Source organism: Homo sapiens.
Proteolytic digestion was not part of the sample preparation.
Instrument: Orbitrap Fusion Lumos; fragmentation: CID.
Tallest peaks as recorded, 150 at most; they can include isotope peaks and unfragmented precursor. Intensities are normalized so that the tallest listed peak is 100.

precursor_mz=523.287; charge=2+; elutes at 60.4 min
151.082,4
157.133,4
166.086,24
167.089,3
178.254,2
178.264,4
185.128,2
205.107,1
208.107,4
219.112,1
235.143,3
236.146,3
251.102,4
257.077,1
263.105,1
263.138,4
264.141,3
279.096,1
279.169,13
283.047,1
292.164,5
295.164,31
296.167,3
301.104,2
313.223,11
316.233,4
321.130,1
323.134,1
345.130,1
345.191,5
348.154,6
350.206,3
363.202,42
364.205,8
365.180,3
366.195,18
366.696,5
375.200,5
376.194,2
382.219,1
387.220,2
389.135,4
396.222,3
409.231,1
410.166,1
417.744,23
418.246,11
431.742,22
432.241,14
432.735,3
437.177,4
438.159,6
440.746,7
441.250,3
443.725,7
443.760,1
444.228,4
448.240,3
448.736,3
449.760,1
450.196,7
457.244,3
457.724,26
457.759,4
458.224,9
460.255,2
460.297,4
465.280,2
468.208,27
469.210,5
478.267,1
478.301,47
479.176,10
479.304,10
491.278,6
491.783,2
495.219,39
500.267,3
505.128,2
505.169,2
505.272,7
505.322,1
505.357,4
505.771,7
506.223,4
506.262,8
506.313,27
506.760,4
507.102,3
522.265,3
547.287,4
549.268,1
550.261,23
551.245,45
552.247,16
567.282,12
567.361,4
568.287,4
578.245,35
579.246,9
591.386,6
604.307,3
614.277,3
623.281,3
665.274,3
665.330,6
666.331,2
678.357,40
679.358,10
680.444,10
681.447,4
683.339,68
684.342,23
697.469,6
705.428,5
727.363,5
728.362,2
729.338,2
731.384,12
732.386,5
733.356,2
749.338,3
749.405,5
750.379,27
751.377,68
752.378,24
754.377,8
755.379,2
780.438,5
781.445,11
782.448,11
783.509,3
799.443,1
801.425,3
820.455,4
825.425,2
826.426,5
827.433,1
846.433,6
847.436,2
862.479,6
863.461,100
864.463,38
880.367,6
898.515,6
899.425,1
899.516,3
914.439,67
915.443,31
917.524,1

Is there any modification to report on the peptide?
No, nothing to report.

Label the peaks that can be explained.
- y1, 166.09
- y2, 279.17
- y3, 350.21
- y4, 478.30
- y5, 591.39
- y6, 705.43
- y7, 820.46
- b8++, 440.75
- b2-H2O, 208.11
- b3-H2O, 323.13
- b4-H2O, 437.18
- b4-NH3, 438.16
- b5-H2O, 550.26
- b5-NH3, 551.25
- b6-H2O, 678.36
- b7-NH3, 750.38
- b7-H2O++, 375.20
- b8-H2O, 862.48
- b8-NH3, 863.46
- b8-H2O++, 431.74
- internal IKA, 313.22
- y1 13C, 167.09
- b8-H2O++ 13C, 432.24
- b8++ 13C, 441.25
- y4 13C, 479.30
- b5-NH3 13C, 552.25
- b6-H2O 13C, 679.36
- b8-NH3 13C, 864.46

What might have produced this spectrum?
QPDNIKALF - 0.99

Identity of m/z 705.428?
m/z: 705.428 | Ion: y6 | Description: the last 6 residues (NIKALF), charge 1+